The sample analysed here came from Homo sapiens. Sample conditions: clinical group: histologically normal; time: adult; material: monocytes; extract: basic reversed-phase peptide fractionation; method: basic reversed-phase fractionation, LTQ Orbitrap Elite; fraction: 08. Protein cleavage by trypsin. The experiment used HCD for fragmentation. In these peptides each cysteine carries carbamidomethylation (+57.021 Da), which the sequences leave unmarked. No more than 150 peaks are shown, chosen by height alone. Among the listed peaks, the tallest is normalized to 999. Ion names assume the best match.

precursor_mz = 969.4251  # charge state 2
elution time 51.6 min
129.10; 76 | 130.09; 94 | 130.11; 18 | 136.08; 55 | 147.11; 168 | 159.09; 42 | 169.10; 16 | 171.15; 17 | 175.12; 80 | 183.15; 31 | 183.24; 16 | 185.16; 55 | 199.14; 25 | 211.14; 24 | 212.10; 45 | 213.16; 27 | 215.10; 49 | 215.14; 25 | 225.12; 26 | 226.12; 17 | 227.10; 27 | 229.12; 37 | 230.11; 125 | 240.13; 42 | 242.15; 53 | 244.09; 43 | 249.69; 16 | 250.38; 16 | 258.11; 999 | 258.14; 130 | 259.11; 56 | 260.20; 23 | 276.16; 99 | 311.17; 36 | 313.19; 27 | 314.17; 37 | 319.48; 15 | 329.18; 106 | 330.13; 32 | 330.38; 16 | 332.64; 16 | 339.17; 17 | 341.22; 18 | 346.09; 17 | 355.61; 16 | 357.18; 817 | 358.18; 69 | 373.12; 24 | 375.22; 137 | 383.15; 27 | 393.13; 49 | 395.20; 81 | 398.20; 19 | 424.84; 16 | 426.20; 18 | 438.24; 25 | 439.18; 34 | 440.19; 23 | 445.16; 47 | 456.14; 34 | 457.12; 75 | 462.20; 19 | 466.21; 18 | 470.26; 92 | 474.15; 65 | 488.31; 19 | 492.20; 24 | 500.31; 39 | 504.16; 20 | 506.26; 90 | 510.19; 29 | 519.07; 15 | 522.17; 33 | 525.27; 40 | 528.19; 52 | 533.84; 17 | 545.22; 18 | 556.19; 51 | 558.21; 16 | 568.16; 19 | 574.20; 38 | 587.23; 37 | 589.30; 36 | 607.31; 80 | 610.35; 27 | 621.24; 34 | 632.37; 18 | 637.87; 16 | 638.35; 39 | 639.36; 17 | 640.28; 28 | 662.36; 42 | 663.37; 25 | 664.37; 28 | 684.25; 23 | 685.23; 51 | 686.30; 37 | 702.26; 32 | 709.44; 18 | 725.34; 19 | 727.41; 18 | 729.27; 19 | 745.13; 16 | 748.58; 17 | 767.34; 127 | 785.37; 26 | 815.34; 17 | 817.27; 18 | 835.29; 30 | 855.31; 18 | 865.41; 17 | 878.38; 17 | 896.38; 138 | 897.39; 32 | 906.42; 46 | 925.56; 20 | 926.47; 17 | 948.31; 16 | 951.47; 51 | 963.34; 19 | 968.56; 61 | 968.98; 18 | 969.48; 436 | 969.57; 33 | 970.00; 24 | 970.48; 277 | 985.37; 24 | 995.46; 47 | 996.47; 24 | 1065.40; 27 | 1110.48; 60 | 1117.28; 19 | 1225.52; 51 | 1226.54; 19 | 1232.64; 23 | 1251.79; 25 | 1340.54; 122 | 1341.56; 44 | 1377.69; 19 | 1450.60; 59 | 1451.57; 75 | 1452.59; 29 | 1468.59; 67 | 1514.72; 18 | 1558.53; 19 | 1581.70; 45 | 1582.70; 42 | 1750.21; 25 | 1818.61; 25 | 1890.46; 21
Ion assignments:
* 147.11 = y1 +K
* 276.16 = y2 +E
* 375.22 = y3 +V
* 506.26 = y4 +M
* 607.31 = y5 +T
* 767.34 = y6 +C
* 896.38 = y7 +E
* 995.46 = y8 +V
* 1110.48 = y9 +D
* 1225.52 = y10 +D
* 1340.54 = y11 +D
* 1468.59 = y12 +Q
* 258.11 = b2 +(+43.01)-DV
* 357.18 = b3 +V
* 470.26 = b4 +I
* 129.10 = y1-H2O
* 130.09 = y1-NH3
* 258.14 = y2-H2O
* 589.30 = y5-H2O
* 878.38 = y7-H2O
* 1451.57 = y12-NH3
* 339.17 = b3-H2O
* 230.11 = a2
* 329.18 = a3
* 171.15 = int(VV-CO)
* 185.16 = int(VI-CO)
* 199.14 = int(VV)
* 213.16 = int(VI)
* 215.10 = int(DV)
* 229.12 = int(VE)
* 242.15 = int(IQ)
* 244.09 = int(QD)
* 330.13 = int(DDV)
* 341.22 = int(VIQ)
* 346.09 = int(DDD)
* 393.13 = int(CTM)
* 445.16 = int(DDDV)
* 474.15 = int(QDDD)
* 492.20 = int(CTMV)
* 522.17 = int(ECTM)
* 130.11 = y1-H2O M+1
* 259.11 = b2 M+1
* 358.18 = b3 M+1
* 897.39 = y7 M+1
* 996.47 = y8 M+1
Candidate: (+43.01)-DVVIQDDDVECTMVEK - 99%
Chemical formula: C78H128N20O33S2
Calculated mass: 1936.8394 Da
Precursor mass error: -1.9 ppm
Backbone bonds with an ion: 14 of 15
Order not fixed by the main ion series: D1-V2